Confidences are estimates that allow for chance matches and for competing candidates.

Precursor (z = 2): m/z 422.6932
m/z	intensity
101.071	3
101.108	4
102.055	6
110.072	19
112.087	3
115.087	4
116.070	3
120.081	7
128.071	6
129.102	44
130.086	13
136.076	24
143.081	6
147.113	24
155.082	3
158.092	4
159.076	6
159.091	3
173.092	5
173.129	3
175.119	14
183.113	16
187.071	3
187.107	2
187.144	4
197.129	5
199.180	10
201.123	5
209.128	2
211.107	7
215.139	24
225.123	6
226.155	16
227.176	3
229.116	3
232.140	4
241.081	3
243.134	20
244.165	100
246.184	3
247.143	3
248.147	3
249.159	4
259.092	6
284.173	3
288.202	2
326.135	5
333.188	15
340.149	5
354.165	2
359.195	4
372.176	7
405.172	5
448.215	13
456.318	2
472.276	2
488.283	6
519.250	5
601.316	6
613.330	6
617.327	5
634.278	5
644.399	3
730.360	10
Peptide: [-17.0265]-QVDADTGR
Conf.: very high, 99%
Other possibilities: none
Modifications: cyclisation to pyroglutamate on the N-terminus
Theoretical neutral mass: 843.3723 Da
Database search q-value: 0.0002
Precursor neutral mass: 843.372 Da
Residues whose order the peaks leave open: Q1-V2
Peak assignments:
101.071	3	imm(Q)
101.108	4	?
102.055	6	?
110.072	19	?
112.087	3	imm(R-NH3)
115.087	4	?
116.070	3	?
120.081	7	?
128.071	6	?
129.102	44	?
130.086	13	?
136.076	24	?
143.081	6	?
147.113	24	?
155.082	3	?
158.092	4	y1-NH3+
159.076	6	?
159.091	3	?
173.092	5	?
173.129	3	?
175.119	14	y1+
183.113	16	a2+
187.071	3	?
187.107	2	?
187.144	4	?
197.129	5	?
199.180	10	?
201.123	5	?
209.128	2	?
211.107	7	b2+
215.139	24	?
225.123	6	?
226.155	16	?
227.176	3	?
229.116	3	?
232.140	4	y2+
241.081	3	?
243.134	20	?
244.165	100	?
246.184	3	?
247.143	3	?
248.147	3	?
249.159	4	?
259.092	6	?
284.173	3	?
288.202	2	?
326.135	5	b3+
333.188	15	y3+
340.149	5	?
354.165	2	?
359.195	4	?
372.176	7	?
405.172	5	?
448.215	13	y4+
456.318	2	?
472.276	2	?
488.283	6	?
519.250	5	y5+
601.316	6	?
613.330	6	?
617.327	5	?
634.278	5	y6+
644.399	3	?
730.360	10	?

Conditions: Source organism: Drosophila melanogaster. Proteolysis: trypsin. Peptides were fragmented with HCD and the spectra were recorded on Q Exactive.